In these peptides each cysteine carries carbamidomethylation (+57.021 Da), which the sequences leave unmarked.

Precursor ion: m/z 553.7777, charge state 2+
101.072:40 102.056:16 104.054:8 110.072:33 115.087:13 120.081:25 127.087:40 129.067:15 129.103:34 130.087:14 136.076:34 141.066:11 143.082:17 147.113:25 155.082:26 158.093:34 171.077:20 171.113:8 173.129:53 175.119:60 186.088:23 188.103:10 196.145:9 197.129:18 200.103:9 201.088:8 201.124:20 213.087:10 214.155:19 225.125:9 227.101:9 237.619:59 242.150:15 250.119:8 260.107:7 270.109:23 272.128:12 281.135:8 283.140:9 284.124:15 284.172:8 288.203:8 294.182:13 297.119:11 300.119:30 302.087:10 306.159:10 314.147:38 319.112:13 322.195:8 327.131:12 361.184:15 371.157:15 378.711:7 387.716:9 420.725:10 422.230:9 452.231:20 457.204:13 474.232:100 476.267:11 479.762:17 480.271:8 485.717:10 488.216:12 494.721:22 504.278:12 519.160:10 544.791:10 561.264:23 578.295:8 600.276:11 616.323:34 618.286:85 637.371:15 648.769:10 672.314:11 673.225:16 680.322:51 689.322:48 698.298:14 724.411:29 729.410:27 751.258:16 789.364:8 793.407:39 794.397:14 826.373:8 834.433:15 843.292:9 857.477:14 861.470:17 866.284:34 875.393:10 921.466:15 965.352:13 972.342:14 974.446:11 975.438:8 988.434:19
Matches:
  NAQLGM[Oxidation]AVMR - firm, 99%
Modified residues: oxidation on M6
Calculated mass: 1105.5372 Da
Bond coverage: 6 of 9
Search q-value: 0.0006
From protein: Histone-lysine N-methyltransferase SMYD1 (SMYD1, Q8NB12)
Residues: 389-398
Species: Homo sapiens
Stretches of unproven order: N1-A2, G5-M6, A7-V8
Identified fragments: y1 175.119; y2 306.159; y4 476.267; y6 680.322; y7 793.407; y8 921.466; b2 186.088; b3 314.147; y6-CH4SO 616.323; y7-CH4SO 729.410; b3-NH3 297.119; a2 158.093; imm(Q) 101.072; imm(M) 104.054

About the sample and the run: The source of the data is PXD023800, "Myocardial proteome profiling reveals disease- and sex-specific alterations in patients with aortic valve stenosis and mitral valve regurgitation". Source organism: Homo sapiens. Sample conditions: run type: pooled QC; method: Q Exactive HF-X, label-free data-dependent acquisition, unfractionated. Proteolytic enzyme: trypsin. Fragmentation was carried out by HCD.